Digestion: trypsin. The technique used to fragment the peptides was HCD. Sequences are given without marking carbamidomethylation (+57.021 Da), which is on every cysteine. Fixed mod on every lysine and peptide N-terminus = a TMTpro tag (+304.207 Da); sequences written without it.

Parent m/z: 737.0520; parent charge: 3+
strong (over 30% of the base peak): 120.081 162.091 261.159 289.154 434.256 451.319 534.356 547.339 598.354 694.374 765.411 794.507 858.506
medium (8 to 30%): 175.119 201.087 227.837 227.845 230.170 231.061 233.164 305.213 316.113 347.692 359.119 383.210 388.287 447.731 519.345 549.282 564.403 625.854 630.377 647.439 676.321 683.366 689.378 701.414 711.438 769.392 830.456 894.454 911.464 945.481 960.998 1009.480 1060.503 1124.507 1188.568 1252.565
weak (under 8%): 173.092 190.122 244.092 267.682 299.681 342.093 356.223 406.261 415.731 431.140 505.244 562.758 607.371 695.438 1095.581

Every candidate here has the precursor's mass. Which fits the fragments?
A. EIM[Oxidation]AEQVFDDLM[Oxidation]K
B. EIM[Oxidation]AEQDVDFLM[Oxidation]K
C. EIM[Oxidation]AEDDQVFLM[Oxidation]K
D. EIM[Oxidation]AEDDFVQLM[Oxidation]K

Final answer: C, EIM[Oxidation]AEDDQVFLM[Oxidation]K. Counting the matched b and y ions gives 10 for A, 11 for B, 14 for C and 12 for D.

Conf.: very high
Ion assignments: 451.319 = y1 | 598.354 = y2 | 299.681 = y2++ | 711.438 = y3 | 356.223 = y3++ | 858.506 = y4 | 434.256 = b1 | 547.339 = b2 | 694.374 = b3 | 765.411 = b4 | 894.454 = b5 | 1009.480 = b6 | 1124.507 = b7 | 1252.565 = b8 | 534.356 = y2-CH4SO | 267.682 = y2-CH4SO++ | 647.439 = y3-CH4SO | 794.507 = y4-CH4SO | 630.377 = b3-CH4SO | 701.414 = b4-CH4SO | 830.456 = b5-CH4SO | 945.481 = b6-CH4SO | 1060.503 = b7-CH4SO | 1188.568 = b8-CH4SO | 406.261 = a1 | 519.345 = a2 | 173.092 = AE-CO internal | 201.087 = AE internal | 231.061 = DD internal | 233.164 = FL-CO internal | 244.092 = DQ internal | 261.159 = FL internal | 316.113 = AED internal | 359.119 = DDQ internal | 431.140 = AEDD internal | 120.081 = immonium F | 305.213 = cleaved tag